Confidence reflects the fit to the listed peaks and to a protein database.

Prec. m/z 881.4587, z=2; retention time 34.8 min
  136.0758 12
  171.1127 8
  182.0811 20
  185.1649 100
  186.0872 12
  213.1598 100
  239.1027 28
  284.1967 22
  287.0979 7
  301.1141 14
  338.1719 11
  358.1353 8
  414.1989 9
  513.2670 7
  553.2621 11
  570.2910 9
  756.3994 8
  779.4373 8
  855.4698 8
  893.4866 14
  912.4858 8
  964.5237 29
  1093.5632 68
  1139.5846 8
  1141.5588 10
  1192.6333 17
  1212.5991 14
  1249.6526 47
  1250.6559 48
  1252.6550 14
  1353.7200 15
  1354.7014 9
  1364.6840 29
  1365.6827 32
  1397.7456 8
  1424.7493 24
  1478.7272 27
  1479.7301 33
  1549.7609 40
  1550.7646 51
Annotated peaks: none
Sequence: none found

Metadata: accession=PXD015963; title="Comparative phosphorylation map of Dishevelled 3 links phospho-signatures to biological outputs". Source organism: Homo sapiens. The sample: strain: HEK293T; material: cells, anti-FLAG immunoprecipitate (DVL3 gel band); genotype: FLAG-DVL3 overexpression; treatment: PLK1 co-expression; extract: unenriched digest. The digestion used trypsin. Acquisition details: instrument LTQ Orbitrap Elite, fragmentation HCD.